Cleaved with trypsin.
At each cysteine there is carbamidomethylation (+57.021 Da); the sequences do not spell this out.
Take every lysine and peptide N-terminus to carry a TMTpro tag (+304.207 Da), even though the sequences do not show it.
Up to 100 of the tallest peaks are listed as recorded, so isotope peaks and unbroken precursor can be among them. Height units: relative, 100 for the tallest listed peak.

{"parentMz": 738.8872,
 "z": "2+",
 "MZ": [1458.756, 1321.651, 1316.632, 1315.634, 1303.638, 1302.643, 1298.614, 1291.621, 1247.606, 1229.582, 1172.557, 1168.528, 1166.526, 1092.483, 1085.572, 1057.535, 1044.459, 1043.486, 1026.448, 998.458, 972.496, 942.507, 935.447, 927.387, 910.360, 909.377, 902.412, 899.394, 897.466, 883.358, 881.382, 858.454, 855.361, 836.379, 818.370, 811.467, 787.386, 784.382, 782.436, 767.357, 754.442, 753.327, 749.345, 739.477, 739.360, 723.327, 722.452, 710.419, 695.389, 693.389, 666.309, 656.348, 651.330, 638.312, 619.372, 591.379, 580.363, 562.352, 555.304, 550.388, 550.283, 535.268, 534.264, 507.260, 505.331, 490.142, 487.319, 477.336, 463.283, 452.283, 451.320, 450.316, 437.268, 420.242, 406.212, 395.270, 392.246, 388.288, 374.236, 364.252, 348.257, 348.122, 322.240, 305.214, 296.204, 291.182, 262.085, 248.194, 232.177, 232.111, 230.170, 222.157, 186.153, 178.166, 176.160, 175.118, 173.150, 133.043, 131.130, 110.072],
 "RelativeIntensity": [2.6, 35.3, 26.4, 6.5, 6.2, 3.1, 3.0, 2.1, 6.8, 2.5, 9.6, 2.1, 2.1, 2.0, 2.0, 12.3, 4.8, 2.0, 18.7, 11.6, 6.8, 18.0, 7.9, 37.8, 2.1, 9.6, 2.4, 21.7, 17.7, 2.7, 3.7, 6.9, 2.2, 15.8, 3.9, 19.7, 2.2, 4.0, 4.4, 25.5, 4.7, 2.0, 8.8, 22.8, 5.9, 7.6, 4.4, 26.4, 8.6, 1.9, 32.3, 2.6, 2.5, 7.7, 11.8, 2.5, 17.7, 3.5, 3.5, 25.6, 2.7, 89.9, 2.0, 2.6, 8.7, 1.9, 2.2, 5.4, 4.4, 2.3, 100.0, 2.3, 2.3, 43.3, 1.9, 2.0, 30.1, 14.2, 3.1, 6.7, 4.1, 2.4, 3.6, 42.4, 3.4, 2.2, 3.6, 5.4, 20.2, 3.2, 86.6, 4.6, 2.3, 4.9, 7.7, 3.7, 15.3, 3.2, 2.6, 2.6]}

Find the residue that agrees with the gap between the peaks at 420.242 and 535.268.
The residue matching the gap of 115.026 is aspartate (D), residue mass 115.027.

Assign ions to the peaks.
y1 (451.320), y2 (550.388), y3 (710.419), y4 (811.467), y5 (942.507), y6 (1057.535), b1 (420.242), b2 (535.268), b3 (666.309), b4 (767.357), b5 (927.387), b6 (1026.448), y3-NH3 (693.389), b4-H2O (749.345), b5-H2O (909.377), a1 (392.246), a3 (638.312), a4 (739.360), a5 (899.394), a6 (998.458), int TC (262.085), int DMT (348.122), imm(C(cam)) (133.043), whole tag (305.214), reporter (131.130)

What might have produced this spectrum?
DDMTCVK
Est. probability: 0.99

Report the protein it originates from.
4-trimethylaminobutyraldehyde dehydrogenase (ALDH9A1, P49189), residues 383 to 389.

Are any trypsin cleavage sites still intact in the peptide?
No missed cleavages.

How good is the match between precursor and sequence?
Against the calculated m/z of 738.8877, the error is -0.7 ppm.